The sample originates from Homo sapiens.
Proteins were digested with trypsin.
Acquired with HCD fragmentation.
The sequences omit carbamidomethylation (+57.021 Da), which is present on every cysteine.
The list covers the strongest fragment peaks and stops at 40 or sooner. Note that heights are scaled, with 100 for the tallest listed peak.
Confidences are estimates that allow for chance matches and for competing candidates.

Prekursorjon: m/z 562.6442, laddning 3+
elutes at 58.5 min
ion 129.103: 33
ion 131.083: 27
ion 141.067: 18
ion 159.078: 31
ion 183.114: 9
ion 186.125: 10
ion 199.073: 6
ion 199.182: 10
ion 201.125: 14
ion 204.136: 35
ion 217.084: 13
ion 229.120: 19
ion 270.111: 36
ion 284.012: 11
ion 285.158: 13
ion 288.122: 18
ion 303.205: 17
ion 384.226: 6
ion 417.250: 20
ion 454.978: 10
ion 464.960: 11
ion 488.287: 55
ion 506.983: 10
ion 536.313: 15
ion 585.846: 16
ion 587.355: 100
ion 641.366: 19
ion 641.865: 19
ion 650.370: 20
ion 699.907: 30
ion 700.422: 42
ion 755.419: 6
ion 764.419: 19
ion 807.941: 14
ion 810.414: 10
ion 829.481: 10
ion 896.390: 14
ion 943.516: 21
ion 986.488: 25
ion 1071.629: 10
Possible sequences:
- ASEVEVKNEIVANVGK - very strong, 99%
Modified residues: none | Theoretical neutral mass: 1684.8996 Da | Mass error: +6.6 ppm | Intensity explained: 85% | Bonds covered: 14 of 15 | Protein match: Leucine-rich repeat flightless-interacting protein 1 (LRRFIP1, Q32MZ4) | Location: 299-314 | Protein's organism: Homo sapiens | Neutral mass: 1684.911 Da
Peak annotations: 129.10 = y1-H2O; 131.08 = a2; 141.07 = b2-H2O; 159.08 = b2; 186.13 = y2-H2O; 199.07 = SE-H2O internal; 201.13 = EV-CO internal; 204.14 = y2; 217.08 = SE internal; 229.12 = EV internal; 270.11 = b3-H2O; 285.16 = VAN internal; 288.12 = b3; 303.21 = y3; 384.23 = VANV internal; 417.25 = y4; 488.29 = y5; 536.31 = y10^2+; 585.85 = y11^2+; 587.36 = y6; 641.37 = y12-H2O^2+; 641.87 = y12-NH3^2+; 650.37 = y12^2+; 699.91 = y13^2+; 755.42 = y14-H2O^2+; 764.42 = y14^2+; 807.94 = y15^2+; 829.48 = y8; 943.52 = y9; 986.49 = b9; 1071.63 = y10